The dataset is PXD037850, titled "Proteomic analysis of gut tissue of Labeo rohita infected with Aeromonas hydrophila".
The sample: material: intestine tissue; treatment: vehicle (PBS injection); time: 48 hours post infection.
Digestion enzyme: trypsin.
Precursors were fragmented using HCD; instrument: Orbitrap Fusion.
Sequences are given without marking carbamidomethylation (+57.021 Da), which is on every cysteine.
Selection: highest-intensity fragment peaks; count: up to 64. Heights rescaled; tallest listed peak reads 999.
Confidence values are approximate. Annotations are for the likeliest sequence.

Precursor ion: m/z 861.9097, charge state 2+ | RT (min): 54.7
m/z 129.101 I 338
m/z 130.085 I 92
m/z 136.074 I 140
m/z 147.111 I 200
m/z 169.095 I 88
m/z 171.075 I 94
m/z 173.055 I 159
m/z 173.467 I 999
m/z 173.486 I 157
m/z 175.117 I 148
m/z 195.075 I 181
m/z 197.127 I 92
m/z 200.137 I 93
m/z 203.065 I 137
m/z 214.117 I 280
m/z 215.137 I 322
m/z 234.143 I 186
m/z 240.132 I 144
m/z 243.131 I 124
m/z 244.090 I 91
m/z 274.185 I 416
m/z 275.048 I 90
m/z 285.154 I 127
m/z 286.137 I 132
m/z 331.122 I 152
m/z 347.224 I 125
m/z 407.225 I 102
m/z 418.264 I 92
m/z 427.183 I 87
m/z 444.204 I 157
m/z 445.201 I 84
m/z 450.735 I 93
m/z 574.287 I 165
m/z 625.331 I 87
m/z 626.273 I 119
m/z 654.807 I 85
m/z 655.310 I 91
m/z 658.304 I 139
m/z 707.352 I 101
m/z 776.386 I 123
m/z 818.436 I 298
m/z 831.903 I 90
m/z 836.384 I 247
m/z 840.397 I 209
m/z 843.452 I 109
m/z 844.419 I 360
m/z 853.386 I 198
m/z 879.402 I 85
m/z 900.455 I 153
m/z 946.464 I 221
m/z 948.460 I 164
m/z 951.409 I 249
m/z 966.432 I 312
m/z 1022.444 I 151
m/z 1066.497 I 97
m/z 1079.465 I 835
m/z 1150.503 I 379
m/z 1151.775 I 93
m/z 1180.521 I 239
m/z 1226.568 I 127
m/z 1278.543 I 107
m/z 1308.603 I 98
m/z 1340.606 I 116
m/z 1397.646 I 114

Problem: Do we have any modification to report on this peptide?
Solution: Yes. Modification list: carbamylation on the N-terminus.

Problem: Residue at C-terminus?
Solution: Lysine, symbol K.

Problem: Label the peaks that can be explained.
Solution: 147.111 -> y1 +K, 234.143 -> y2 +S, 347.224 -> y3 +L, 707.352 -> y7, 879.402 -> y9 +GD, 966.432 -> y10 +S, 1180.521 -> y12 +DV, 1308.603 -> y13 +K, 654.807 -> y13 2+, 173.055 -> b1 +[+43.0058]-E, 286.137 -> b2 +L, 658.304 -> b5 +EKD, 129.101 -> y1-H2O, 130.085 -> y1-NH3, 853.386 -> precursor-NH3 2+, 655.310 -> y13 2+ iso1

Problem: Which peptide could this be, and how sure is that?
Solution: [+43.0058]-ELEKDVSGDTSGDLSK
Probability correct: 90%
Other possibilities: none in contention